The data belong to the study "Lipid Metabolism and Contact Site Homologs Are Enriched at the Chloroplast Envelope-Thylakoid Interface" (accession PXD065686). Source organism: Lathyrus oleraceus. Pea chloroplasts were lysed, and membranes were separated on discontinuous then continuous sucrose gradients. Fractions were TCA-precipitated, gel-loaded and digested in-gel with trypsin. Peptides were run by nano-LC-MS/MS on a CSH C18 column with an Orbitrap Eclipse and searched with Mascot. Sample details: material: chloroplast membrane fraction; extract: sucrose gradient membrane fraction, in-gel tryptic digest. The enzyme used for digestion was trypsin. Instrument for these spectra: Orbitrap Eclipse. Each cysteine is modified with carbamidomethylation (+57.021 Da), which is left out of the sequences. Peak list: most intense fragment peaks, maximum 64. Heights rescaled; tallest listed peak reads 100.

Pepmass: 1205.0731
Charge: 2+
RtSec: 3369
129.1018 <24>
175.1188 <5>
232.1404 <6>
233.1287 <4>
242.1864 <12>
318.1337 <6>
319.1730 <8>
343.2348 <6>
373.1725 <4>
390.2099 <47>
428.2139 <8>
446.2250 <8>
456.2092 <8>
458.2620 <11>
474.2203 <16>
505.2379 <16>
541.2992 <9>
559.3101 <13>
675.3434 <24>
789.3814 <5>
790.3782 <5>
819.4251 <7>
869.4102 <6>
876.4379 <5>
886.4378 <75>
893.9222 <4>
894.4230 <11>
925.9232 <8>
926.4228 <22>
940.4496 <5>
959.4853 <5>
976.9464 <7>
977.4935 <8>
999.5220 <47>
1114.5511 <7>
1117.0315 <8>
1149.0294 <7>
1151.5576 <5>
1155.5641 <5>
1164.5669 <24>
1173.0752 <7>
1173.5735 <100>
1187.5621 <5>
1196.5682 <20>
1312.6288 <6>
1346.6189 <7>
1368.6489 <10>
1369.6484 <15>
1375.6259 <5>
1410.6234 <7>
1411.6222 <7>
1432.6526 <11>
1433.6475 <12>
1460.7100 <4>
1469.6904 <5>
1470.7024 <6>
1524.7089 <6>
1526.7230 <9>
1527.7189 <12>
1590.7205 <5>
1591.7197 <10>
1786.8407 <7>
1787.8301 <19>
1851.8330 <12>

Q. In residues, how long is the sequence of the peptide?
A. 24 amino acid residues.

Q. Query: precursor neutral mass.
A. (m/z − 1.00728) × 2 = 2408.132 Da.

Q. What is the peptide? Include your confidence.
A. IKTDTPYGTGGGM[Oxidation]DLPNGLDASGR, confident

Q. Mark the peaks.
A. {"886.44": "y9", "999.52": "y10", "390.21": "y4", "675.34": "y7", "1196.57": "precursor-NH3++", "505.24": "y5", "1369.65": "y15-CH4SO M+1", "559.31": "b5", "1527.72": "y17-CH4SO M+1", "1433.65": "y15 M+1", "242.19": "b2", "458.26": "b4", "1432.65": "y15", "1368.65": "y15-CH4SO", "541.30": "b5-H2O", "1526.72": "y17-CH4SO", "977.49": "b9", "925.92": "y19++", "446.23": "internal KTDT", "319.17": "y3", "1346.62": "b14-CH4SO", "1114.55": "y11", "819.43": "b7", "1411.62": "b14 M+1", "1173.08": "precursor-CH4SO++", "1410.62": "b14", "1786.84": "y19-CH4SO", "1470.70": "y16-CH4SO M+1", "343.23": "b3", "232.14": "y2", "869.41": "y9-NH3", "175.12": "y1", "1375.63": "y14", "1469.69": "y16-CH4SO", "789.38": "y8", "1590.72": "y17", "959.49": "b9-H2O", "893.92": "y19-CH4SO++"}

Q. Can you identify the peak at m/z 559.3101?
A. At m/z 559.3101: b5, corresponding to the first 5 residues (IKTDT), charge 1+.

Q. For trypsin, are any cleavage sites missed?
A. Total missed: 1 (after K2).